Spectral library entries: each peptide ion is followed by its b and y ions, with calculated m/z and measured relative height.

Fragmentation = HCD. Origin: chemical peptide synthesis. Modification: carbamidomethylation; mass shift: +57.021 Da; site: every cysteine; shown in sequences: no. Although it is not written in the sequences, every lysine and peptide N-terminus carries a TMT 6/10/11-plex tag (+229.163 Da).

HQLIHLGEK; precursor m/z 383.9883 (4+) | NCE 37
184.118 17 b1++
248.147 35 b2++
286.843 3 b5+++
304.690 22 b3++
361.232 3 b4++
367.229 49 b1+
376.276 54 y1+
406.745 10 y5++
429.761 6 b5++
495.288 49 b2+
505.318 25 y2+
562.340 100 y3+
608.372 56 b3+
675.424 27 y4+
721.456 40 b4+
812.483 3 y5+

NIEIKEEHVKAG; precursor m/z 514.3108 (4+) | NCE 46
344.213 46 b1+
457.297 55 b2+
484.613 7 b8+++
504.334 96 y3+
528.845 58 b5++
586.340 100 b3+
593.366 62 b6++
603.403 45 y4+
657.887 75 b7++
699.424 22 b4+
726.417 11 b8++
740.462 8 y5+
869.504 6 y6+

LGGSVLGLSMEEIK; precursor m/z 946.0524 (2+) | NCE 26
343.254 50 b1+
376.276 100 y1+
400.276 14 b2+
457.297 11 b3+
489.360 48 y2+
544.329 22 b4+
618.402 26 y3+
643.398 51 b5+
747.445 15 y4+
756.482 67 b6+
813.503 21 b7+
878.485 17 y5+
926.587 48 b8+
965.518 55 y6+
1013.619 15 b9+
1078.602 13 y7+
1135.623 61 y8+
1144.660 8 b10+
1248.707 42 y9+
1273.702 16 b11+
1347.776 9 y10+
1402.745 35 b12+
1491.829 9 y12+
1515.829 32 b13+
1548.850 27 y13+

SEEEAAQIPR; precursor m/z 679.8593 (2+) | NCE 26
175.119 30 y1+
272.172 93 y2+
317.202 45 b1+
385.256 22 y3+
446.245 71 b2+
513.314 12 y4+
575.287 58 b3+
584.352 18 y5+
655.389 92 y6+
704.330 96 b4+
775.367 38 b5+
784.431 51 y7+
846.404 38 b6+
913.474 47 y8+
974.463 93 b7+
1042.516 27 y9+
1087.547 100 b8+
1184.600 8 b9+

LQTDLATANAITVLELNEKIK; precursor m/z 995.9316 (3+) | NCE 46
343.254 17 b1+
376.276 14 y1+
423.812 1 y3++
471.313 17 b2+
489.360 8 y2+
572.361 6 b3+
601.897 1 y6++
687.387 100 b4+
800.472 47 b5+
846.618 6 y3+
871.509 44 b6+
972.556 17 b7+
975.660 4 y4+
1043.593 8 b8+
1089.703 5 y5+
1157.636 13 b9+
1202.787 4 y6+
1228.673 6 b10+
1331.830 2 y7+
1341.758 2 b11+
1444.914 3 y8+

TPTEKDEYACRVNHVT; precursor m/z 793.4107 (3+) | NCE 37
110.071 48 H immonium
120.066 3 y1+
219.134 6 y2+
331.218 100 b1+
356.193 9 y3+
470.236 7 y4+
508.313 6 b5++
529.318 4 b3+
565.827 82 b6++
569.304 4 y5+
630.348 30 b7++
658.361 14 b4+
711.879 19 b8++
725.405 6 y6+
747.398 19 b9++
827.413 10 b10++
860.936 11 y12++
885.436 8 y7+
905.464 4 b11++
925.457 6 y13++
954.998 6 b12++
956.473 8 y8+
975.981 4 y14++
1012.020 20 b13++
1024.507 64 y15++
1080.549 18 b14++
1119.536 15 y9+
1248.579 27 y10+
1363.606 5 y11+

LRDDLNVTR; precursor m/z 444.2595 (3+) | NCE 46
175.119 87 y1+
250.181 16 b2++
276.167 28 y2+
307.695 32 b3++
343.254 29 b1+
365.208 100 b4++
375.235 16 y3+
421.750 8 b5++
478.772 20 b6++
489.278 22 y4+
602.362 21 y5+
614.382 2 b3+
717.389 7 y6+
729.409 10 b4+
832.416 6 y7+
956.536 5 b6+

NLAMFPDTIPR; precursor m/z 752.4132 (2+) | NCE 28
175.119 8 y1+
272.172 14 y2+
344.213 19 b1+
385.256 4 y3+
457.297 18 b2+
486.303 100 y4+
528.334 22 b3+
659.375 18 b4+
698.383 16 y6+
806.443 32 b5+
845.452 8 y7+
976.492 14 y8+
1018.523 69 b7+
1047.529 16 y9+
1119.571 10 b8+
1160.613 7 y10+
1232.655 7 b9+

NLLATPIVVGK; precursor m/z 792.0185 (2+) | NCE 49
344.213 100 b1+
376.276 11 y1+
433.297 27 y2+
457.297 60 b2+
532.366 15 y3+
570.381 36 b3+
631.434 8 y4+
641.418 20 b4+
742.466 8 b5+
841.571 5 y6+
952.603 1 b7+

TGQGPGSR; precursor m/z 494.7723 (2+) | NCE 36
175.119 62 y1+
331.218 23 b1+
388.239 15 b2+
416.225 16 y4+
473.247 33 y5+
516.298 53 b3+
573.319 100 b4+
658.327 47 y7+
727.394 28 b6+
814.426 34 b7+

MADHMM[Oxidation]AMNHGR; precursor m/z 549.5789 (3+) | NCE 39
175.119 11 y1+
232.140 6 y2+
242.125 2 y4++
342.670 55 b4++
361.211 5 b1+
369.199 8 y3+
408.191 11 b5++
432.248 6 b2+
481.708 4 b6++
482.202 2 y8++
483.242 10 y4+
547.275 100 b3+
614.283 4 y5+
684.334 27 b4+
685.320 21 y6+
832.355 6 y7+

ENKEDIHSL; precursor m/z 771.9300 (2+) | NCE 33
110.071 7 H immonium
356.193 18 y3+
359.213 6 b1+
469.277 9 y4+
473.256 3 b2+
480.282 3 b4++
537.795 100 b5++
584.304 4 y5+
594.337 27 b6++
662.867 92 b7++
706.383 37 b8++
959.556 2 b4+
1074.583 39 b5+
1184.647 3 y8+
1187.667 12 b6+

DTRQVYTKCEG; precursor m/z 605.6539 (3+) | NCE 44
301.677 35 b3++
345.197 100 b1+
365.113 14 y3+
365.706 13 b4++
415.240 8 b5++
446.245 17 b2+
496.772 5 b6++
547.296 5 b7++
602.346 24 b3+
722.370 26 y4+
735.882 41 y10++
823.418 28 y5+
986.481 20 y6+
992.536 5 b6+
1093.584 9 b7+
1213.608 5 y8+